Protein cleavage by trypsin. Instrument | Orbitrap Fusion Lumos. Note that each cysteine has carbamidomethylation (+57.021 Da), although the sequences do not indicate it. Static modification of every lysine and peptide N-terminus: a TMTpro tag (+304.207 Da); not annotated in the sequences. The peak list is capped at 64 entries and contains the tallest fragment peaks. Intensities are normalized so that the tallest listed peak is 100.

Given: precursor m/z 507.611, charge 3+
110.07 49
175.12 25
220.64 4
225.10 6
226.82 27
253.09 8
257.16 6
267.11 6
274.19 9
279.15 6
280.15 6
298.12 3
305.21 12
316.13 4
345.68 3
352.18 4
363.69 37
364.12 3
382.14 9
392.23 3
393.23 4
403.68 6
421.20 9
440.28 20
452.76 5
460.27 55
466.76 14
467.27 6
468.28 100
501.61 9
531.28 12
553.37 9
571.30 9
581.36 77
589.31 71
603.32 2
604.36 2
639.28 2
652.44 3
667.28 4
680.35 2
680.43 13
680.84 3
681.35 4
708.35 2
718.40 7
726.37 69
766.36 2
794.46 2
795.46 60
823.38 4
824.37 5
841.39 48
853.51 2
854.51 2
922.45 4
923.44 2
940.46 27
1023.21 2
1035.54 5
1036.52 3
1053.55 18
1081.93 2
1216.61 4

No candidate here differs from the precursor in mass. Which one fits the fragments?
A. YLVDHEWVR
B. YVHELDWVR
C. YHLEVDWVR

Choice A, YLVDHEWVR.

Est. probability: 99%
Fragment annotation:
y1 175.12
y2 274.19
y3 460.27
y4 589.31
y5 726.37
y5^2 363.69
y6 841.39
y6^2 421.20
y7 940.46
y8 1053.55
b1 468.28
b2 581.36
b3 680.43
b4 795.46
b5^2 466.76
b6^2 531.28
y2-NH3 257.16
y4-H2O 571.30
y5-H2O 708.35
y6-H2O 823.38
y6-NH3 824.37
y7-H2O 922.45
y8-H2O 1035.54
y8-NH3 1036.52
a1 440.28
a2 553.37
a3 652.44
parent-H2O^3 501.61
int. DH-CO 225.10
int. DH 253.09
int. HE 267.11
int. EW-H2O 298.12
int. EW 316.13
int. DHE-H2O 364.12
int. DHE 382.14
immonium H 110.07
whole tag 305.21